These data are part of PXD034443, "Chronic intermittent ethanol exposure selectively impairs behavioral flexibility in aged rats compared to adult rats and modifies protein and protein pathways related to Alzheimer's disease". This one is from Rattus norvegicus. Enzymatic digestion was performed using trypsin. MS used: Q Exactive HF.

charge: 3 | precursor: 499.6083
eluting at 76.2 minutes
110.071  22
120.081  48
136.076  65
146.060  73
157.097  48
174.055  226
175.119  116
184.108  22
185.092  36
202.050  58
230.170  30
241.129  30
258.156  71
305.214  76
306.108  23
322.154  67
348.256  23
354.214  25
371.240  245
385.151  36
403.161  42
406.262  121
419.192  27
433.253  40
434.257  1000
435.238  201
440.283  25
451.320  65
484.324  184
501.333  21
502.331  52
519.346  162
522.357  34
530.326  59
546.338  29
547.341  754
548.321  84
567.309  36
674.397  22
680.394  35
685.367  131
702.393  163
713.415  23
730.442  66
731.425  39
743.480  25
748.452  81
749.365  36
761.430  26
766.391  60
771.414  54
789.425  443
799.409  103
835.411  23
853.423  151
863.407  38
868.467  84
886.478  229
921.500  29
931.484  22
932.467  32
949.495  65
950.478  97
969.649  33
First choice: (tmtpro)-ELPSW(diox)ILM(ox)R, 0.90
Modified residues: a TMTpro tag on the N-terminus, dioxidation on W5 and oxidation on M8
Chemical formula: C61[13C]7H110N14[15N]2O19S
Error: +0.1 ppm
Residues the ladder does not order: none
Assigned peaks: [(175.119, "y1"), (322.154, "y2"), (435.238, "y3"), (548.321, "y4"), (766.391, "y5"), (853.423, "y6"), (950.478, "y7"), (434.257, "b1"), (547.341, "b2"), (731.425, "b4"), (949.495, "b5"), (258.156, "y2-CH4SO"), (371.240, "y3-CH4SO"), (484.324, "y4-CH4SO"), (702.393, "y5-CH4SO"), (749.365, "y5-NH3"), (789.425, "y6-CH4SO"), (835.411, "y6-H2O"), (886.478, "y7-CH4SO"), (932.467, "y7-H2O"), (713.415, "b4-H2O"), (931.484, "b5-H2O"), (406.262, "a1"), (519.346, "a2"), (921.500, "a5"), (157.097, "int(PS-CO)"), (185.092, "int(PS)"), (306.108, "int(SW(diox))"), (385.151, "int(PSW(diox)-H2O)"), (403.161, "int(PSW(diox))"), (419.192, "int(SW(diox)I)"), (305.214, "cleaved tag")]